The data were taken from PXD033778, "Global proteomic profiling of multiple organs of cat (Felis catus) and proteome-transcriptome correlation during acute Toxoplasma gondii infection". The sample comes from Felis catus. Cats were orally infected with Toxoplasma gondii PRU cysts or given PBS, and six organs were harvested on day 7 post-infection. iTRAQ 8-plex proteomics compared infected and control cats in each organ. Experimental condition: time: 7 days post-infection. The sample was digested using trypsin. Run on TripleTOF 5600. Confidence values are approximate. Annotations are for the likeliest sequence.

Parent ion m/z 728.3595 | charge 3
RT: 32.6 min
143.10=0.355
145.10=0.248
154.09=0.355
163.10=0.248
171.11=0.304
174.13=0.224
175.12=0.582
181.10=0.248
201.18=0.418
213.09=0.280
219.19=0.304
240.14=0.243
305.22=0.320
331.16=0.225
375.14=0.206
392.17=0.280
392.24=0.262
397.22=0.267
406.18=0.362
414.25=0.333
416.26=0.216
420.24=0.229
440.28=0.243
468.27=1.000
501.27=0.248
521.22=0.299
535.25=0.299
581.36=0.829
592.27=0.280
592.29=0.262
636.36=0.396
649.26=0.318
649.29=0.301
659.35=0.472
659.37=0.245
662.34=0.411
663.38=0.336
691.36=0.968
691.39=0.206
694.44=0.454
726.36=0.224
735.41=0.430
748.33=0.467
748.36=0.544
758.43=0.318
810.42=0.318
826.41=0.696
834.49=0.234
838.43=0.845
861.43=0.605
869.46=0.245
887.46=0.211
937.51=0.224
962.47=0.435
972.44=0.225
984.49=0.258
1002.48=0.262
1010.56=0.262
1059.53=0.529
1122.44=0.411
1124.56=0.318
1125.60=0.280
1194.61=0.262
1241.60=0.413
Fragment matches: 175.12 y1; 392.17 y3; 521.22 y4; 649.26 y5; 748.33 y6; 861.43 y7; 962.47 y8; 1059.53 y9; 468.27 b1; 581.36 b2; 694.44 b3; 1010.56 b7; 375.14 y3-NH3; 440.28 a1
Candidates, best first:
* (itraq8)-YLIGSGDNPTIVQEGC(cam)R | 0.99
PTMs: an iTRAQ 8-plex tag on the N-terminus and carbamidomethylation on C16; Calculated mass: 2182.0995 Da; Precursor error: -19.6 ppm; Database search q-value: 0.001; From protein: LEM domain-containing protein (ANKLE2, A0ABI8A236); Location: 392-408; Stretches of unproven order: G4-D7, G15-C16